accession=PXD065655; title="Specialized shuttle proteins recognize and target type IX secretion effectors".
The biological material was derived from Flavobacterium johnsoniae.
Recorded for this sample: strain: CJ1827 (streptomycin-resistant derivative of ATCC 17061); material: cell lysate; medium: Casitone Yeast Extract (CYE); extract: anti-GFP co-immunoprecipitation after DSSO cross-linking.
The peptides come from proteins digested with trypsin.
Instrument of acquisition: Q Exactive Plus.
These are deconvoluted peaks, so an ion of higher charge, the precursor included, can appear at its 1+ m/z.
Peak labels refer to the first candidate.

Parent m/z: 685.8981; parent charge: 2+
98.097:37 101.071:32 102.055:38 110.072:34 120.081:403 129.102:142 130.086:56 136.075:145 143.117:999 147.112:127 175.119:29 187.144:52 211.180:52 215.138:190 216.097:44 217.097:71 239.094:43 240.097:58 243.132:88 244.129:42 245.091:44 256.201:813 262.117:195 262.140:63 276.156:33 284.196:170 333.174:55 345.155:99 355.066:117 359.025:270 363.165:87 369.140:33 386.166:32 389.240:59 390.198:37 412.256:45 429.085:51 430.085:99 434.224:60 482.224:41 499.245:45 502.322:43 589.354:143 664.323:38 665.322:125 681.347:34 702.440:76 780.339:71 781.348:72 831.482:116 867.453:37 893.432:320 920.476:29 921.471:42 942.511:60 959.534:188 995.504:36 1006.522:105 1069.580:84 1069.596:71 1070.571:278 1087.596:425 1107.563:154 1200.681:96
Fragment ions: 101.071 is immonium Q | 102.055 is immonium E | 129.102 is y1-18 | 130.086 is y1-17 | 143.117 is a1 | 147.112 is y1 | 215.138 is internal EI-28 | 243.132 is internal EI | 256.201 is a2 | 276.156 is y2 | 284.196 is b2 | 386.166 is internal QQE | 389.240 is y3 | 412.256 is b3 | 502.322 is y4 | 589.354 is y5 | 702.440 is y6 | 831.482 is y7 | 942.511 is y8-17 | 959.534 is y8 | 1069.596 is y9-18 | 1070.571 is y9-17 | 1087.596 is y9 | 1200.681 is y10
Likeliest peptide: (cam)-IIQQEISLIEK
Chance of being right: 0.70
Observed mass: 1369.782 Da